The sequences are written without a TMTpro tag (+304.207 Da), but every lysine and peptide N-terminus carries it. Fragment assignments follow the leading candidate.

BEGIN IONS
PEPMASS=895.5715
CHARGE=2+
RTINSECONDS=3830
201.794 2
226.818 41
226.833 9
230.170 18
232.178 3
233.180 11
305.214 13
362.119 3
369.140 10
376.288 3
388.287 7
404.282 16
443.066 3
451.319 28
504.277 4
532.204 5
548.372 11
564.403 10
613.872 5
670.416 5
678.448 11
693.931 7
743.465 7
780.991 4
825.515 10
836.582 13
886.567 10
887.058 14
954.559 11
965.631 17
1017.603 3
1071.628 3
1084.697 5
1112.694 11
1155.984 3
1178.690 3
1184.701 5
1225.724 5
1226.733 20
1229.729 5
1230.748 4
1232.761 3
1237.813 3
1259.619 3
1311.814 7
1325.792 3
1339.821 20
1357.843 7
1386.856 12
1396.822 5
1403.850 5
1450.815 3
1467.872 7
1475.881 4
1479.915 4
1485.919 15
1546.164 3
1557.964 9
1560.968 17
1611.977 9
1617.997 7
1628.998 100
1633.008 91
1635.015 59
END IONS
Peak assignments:
ion	m/z
y1 +K	451.319
y2 +L	564.403
y3 +N	678.448
y4 +F	825.515
y5 +E	954.559
y6 +K	1386.856
y6++	693.931
b1 +V	404.282
b2 +K	836.582
b3 +E	965.631
b4 +F	1112.694
b5 +N	1226.733
b5++	613.872
b6 +L	1339.821
b6++	670.416
a1	376.288
a4	1084.697
parent-H2O++	886.567
parent-NH3++	887.058
intact tag	305.214
What it could be:
1. VKEFNLK (confidence 99%)
PTMs: only the fixed ones; Elemental formula: C65[13C]21H143N13[15N]6O20; Calculated mass: 1789.1283 Da; Explained intensity: 31%; Species: Bdellovibrio bacteriovorus; Observed mass: 1789.128 Da; Residues the ladder does not order: none

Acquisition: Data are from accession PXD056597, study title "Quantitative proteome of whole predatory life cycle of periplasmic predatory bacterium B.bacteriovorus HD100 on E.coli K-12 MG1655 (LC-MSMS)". Sample from Bdellovibrio bacteriovorus HD100. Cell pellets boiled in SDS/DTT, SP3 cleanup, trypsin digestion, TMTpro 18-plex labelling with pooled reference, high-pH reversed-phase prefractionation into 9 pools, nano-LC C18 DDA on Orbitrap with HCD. Recorded for this sample: strain: HD100 and K-12 MG1655; material: cell pellet; genotype: wild type; medium: Ca/HEPES buffer. Enzymatic digestion was performed using trypsin. The spectra were recorded on Orbitrap Fusion Lumos.